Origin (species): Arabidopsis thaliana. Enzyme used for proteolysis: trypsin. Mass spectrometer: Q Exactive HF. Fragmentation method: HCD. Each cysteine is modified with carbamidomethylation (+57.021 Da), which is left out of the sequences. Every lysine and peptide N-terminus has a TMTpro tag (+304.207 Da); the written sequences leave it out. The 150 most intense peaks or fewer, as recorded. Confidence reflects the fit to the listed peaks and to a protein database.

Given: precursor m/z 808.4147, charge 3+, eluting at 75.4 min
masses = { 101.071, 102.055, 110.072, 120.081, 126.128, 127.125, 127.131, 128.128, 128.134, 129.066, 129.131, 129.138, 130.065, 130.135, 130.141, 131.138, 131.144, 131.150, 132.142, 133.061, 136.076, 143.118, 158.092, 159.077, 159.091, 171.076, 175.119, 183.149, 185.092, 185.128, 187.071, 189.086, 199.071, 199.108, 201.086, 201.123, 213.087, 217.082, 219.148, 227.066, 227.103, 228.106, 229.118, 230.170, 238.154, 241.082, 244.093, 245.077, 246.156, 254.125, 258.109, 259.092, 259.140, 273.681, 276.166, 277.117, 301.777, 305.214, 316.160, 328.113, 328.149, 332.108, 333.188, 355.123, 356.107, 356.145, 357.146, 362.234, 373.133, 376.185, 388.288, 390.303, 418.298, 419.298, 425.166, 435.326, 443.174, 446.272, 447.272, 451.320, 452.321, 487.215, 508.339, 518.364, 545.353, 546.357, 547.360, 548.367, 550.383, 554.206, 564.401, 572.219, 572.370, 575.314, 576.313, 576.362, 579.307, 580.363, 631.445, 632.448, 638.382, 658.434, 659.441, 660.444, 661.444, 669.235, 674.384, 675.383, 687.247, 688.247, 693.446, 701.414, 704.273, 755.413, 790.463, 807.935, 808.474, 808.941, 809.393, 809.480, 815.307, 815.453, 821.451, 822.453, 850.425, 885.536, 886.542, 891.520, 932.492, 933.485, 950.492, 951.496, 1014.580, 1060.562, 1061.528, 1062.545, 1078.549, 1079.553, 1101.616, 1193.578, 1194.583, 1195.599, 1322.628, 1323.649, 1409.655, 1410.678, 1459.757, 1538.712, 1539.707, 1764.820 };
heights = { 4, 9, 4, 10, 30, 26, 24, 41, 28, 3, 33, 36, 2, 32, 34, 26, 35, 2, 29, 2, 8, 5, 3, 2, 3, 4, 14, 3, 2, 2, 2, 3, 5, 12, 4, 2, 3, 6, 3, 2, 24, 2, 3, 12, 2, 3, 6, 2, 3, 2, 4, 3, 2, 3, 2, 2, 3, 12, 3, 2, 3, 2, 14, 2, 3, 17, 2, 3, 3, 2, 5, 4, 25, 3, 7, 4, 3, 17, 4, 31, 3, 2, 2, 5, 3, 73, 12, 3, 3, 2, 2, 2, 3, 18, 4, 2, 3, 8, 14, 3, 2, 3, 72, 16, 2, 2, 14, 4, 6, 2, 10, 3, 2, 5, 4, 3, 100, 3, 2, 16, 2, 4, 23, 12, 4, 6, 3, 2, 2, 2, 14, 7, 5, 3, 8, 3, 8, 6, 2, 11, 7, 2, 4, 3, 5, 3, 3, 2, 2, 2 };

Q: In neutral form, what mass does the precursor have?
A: 2422.222 Da, the result of (m/z minus 1.00728) times 3.

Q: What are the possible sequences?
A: LQIPEESEDQEFVELGTR [almost certain, 99%]

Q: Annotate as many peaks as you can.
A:
- 101.071: imm. Q
- 102.055: imm. E
- 120.081: imm. F
- 126.128: tag reporter
- 127.125: tag reporter
- 127.131: tag reporter
- 128.128: tag reporter
- 128.134: tag reporter
- 129.131: tag reporter
- 129.138: tag reporter
- 130.135: tag reporter
- 130.141: tag reporter
- 131.138: tag reporter
- 131.144: tag reporter
- 131.150: tag reporter
- 132.142: tag reporter
- 158.092: y_1-NH3
- 159.077: internal-GT
- 175.119: y_1
- 189.086: internal-ES-CO
- 199.071: internal-ES-H2O
- 199.108: internal-PE-CO
- 201.123: internal-VE-CO
- 217.082: internal-ES
- 227.066: internal-ED-H2O
- 227.103: internal-PE
- 228.106: internal-PE isotope
- 229.118: internal-VE
- 241.082: internal-EE-H2O
- 244.093: internal-DQ
- 245.077: internal-ED
- 258.109: internal-QE
- 259.092: internal-EE
- 259.140: y_2-NH3
- 276.166: y_2
- 277.117: internal-EF
- 305.214: intact tag
- 316.160: y_3-NH3
- 332.108: internal-SED
- 333.188: y_3
- 355.123: internal-EDQ-H2O
- 356.145: internal-PEE
- 357.146: internal-PEE isotope
- 373.133: internal-EDQ
- 376.185: internal-EFV
- 390.303: a_1
- 418.298: b_1
- 419.298: b_1 isotope
- 443.174: internal-PEES
- 446.272: y_4
- 447.272: y_4 isotope
- 518.364: a_2
- 546.357: b_2
- 547.360: b_2 isotope
- 548.367: b_2 2nd isotope
- 572.219: internal-PEESE
- 575.314: y_5
- 576.313: y_5 isotope
- 631.445: a_3
- 632.448: a_3 isotope
- 659.441: b_3
- 660.444: b_3 isotope
- 661.444: b_3 2nd isotope
- 674.384: y_6
- 675.383: y_6 isotope
- 687.247: internal-PEESED
- 688.247: internal-PEESED isotope
- 821.451: y_7
- 822.453: y_7 isotope
- 885.536: b_5
- 886.542: b_5 isotope
- 932.492: y_8-H2O
- 950.492: y_8
- 951.496: y_8 isotope
- 1014.580: b_6
- 1061.528: y_9-NH3
- 1078.549: y_9
- 1079.553: y_9 isotope
- 1101.616: b_7
- 1193.578: y_10
- 1194.583: y_10 isotope
- 1322.628: y_11
- 1409.655: y_12